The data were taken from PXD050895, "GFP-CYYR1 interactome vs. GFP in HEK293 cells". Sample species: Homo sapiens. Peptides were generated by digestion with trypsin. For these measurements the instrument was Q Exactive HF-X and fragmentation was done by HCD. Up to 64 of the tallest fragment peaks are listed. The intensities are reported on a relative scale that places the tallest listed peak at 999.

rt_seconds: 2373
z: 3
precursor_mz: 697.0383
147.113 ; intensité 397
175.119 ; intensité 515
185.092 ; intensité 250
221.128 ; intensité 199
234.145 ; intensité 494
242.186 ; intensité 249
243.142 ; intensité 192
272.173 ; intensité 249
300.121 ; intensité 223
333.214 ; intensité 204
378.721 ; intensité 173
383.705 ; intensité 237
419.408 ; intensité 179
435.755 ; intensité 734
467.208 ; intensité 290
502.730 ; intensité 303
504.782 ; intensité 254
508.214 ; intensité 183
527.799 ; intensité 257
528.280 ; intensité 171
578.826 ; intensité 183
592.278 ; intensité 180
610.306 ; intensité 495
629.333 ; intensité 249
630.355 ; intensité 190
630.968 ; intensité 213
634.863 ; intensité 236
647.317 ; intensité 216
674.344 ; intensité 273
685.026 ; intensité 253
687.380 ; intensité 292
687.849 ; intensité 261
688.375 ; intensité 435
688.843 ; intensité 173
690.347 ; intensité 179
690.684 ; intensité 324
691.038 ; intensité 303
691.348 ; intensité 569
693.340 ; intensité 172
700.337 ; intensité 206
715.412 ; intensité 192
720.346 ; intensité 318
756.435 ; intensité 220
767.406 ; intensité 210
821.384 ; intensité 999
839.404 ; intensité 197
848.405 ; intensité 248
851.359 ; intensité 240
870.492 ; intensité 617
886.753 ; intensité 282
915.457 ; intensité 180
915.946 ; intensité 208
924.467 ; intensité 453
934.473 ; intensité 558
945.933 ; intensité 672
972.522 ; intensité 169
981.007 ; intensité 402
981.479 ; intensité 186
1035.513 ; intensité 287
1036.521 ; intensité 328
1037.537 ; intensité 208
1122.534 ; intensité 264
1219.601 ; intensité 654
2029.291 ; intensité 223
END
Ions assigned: 821.384 y7; 435.755 b8^2; 1219.601 y11; 870.492 b8; 934.473 y8; 610.306 y11^2; 234.145 y2; 924.467 y17^2; 981.007 y18^2; 147.113 y1; 1036.521 y9 isotope; 720.346 y6; 691.038 precursor-H2O^3; 1035.513 y9; 527.799 b10^2; 185.092 int(PS); 242.186 b2; 634.863 b12^2; 300.121 int(DPS); 915.946 y17-NH3^2; 333.214 y3; 839.404 y15^2; 915.457 y17-H2O^2
Shortlist:
#1 KLGINKTDPSTLTEEEVSK: high, 99%
Mods: none
Theoretical neutral mass: 2088.0950 Da
Matched intensity: 46%
Cleavages seen: 11 of 18
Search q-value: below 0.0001
Protein: Monofunctional C1-tetrahydrofolate synthase, mitochondrial (MTHFD1L, Q6UB35)
Location: 542-560
Organism: Homo sapiens
Observed mass: 2088.093 Da
Residues the ladder does not order: G3-I4, N5-D8, P9-S10